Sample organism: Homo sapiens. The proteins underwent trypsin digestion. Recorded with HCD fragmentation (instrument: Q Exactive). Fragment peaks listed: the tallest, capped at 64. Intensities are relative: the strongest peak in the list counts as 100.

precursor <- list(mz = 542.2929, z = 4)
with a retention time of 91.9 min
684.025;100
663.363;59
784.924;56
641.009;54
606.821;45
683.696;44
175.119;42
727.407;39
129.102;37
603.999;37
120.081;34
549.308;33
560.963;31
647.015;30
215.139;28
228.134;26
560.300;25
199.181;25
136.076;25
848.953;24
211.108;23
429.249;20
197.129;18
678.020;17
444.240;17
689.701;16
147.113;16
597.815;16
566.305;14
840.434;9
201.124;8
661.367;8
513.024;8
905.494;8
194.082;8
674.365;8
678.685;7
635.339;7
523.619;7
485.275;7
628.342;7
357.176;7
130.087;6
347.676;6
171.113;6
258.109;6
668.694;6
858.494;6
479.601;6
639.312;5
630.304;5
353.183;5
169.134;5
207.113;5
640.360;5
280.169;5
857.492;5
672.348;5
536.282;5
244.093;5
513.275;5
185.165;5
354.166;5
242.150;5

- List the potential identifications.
  VQELQDKLS(+27.99)PLAQELRDR
Certainty: 90%

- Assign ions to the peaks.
  m/z 175.119: y1
m/z 211.108: b2-NH3
m/z 228.134: b2
m/z 242.150: int LQ
m/z 244.093: int QD
m/z 258.109: int QE
m/z 280.169: y4 2+
m/z 357.176: b3
m/z 444.240: y7 2+
m/z 485.275: y12 3+
m/z 523.619: y13 3+
m/z 549.308: y9 2+
m/z 566.305: y14 3+
m/z 597.815: y10-H2O 2+
m/z 603.999: y15 3+
m/z 606.821: y10 2+
m/z 647.015: y16 3+
m/z 663.363: y11 2+
m/z 689.701: y17 3+
m/z 727.407: y12 2+
m/z 784.924: y13 2+
m/z 840.434: y14-NH3 2+
m/z 848.953: y14 2+
m/z 905.494: y15 2+

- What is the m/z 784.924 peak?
  Peak at m/z 784.924, assigned y13 2+: the last 13 residues (DKLSPLAQELRDR), charge 2+.

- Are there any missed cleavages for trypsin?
  It contains 2, located after K7 and R16.

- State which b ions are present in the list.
  b2 and b3.